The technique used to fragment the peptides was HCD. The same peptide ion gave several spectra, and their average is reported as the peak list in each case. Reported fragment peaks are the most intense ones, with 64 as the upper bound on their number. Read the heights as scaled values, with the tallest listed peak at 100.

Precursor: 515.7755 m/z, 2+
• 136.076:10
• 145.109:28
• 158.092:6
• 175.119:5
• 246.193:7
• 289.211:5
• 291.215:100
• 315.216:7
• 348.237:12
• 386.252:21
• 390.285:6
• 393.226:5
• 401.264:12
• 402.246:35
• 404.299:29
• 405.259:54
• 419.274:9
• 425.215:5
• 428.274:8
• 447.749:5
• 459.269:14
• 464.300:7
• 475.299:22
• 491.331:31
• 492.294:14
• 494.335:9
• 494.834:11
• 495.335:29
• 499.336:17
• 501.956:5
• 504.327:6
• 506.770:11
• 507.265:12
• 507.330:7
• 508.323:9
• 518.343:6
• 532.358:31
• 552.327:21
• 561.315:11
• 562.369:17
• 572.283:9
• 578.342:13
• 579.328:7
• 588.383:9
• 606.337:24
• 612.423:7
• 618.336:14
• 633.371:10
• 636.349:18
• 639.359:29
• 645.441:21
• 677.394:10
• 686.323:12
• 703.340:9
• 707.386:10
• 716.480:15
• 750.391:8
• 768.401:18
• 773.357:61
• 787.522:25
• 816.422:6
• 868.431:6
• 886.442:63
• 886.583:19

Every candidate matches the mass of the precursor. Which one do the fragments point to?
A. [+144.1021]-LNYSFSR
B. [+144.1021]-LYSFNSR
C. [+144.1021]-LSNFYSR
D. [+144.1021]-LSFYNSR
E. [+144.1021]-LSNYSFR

C: [+144.1021]-LSNFYSR.

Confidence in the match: 99%
Assignments: 773.357 [y6+]; 145.109 [intact tag]; 606.337 [b4+]; 459.269 [b3+]; 578.342 [a4+]; 507.265 [precursor-NH3++]; 686.323 [y5+]; 506.770 [precursor-H2O++]; 136.076 [Y immonium]; 572.283 [y4+]; 158.092 [y1-NH3+]; 425.215 [y3+]; 175.119 [y1+]